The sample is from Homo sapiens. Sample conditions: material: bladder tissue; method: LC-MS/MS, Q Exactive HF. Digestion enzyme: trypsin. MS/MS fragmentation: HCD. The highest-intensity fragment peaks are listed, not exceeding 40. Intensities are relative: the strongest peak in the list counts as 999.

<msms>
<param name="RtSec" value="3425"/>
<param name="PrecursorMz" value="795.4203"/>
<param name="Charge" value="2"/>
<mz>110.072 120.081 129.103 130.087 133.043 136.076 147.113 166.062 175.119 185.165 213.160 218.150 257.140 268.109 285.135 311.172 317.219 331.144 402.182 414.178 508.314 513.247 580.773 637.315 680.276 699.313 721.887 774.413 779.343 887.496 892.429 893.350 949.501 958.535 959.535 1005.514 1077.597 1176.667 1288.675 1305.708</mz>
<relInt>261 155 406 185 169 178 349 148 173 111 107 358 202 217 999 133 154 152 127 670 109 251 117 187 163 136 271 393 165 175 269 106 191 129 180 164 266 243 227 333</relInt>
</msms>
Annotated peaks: 147.113: y1 +K, 218.150: y2 +A, 317.219: y3 +V, 949.501: y8, 1077.597: y9 +K, 1176.667: y10 +V, 1305.708: y11 +E, 721.887: y12 2+ +H, 285.135: b2 +FH, 414.178: b3 +E, 513.247: b4 +V, 580.773: b9 2+, 637.315: b10 2+ +L, 129.103: y1-H2O, 130.087: y1-NH3, 1288.675: y11-NH3, 257.140: a2, 185.165: int LV-CO, 213.160: int LV, 110.072: imm. H, 120.081: imm. F
Best hit: FHEVKDFEQLVAK
Chance of being right: 0.99
Molecular formula: C74H112N18O21
Matched intensity: 65%
Backbone bonds with an ion: 9 of 12
Protein: TBC1 domain family member 8B (TBC1D8B, Q0IIM8)
Location: 371-383
Organism: Homo sapiens
Observed mass: 1588.826 Da
Stretches of unproven order: D6-Q9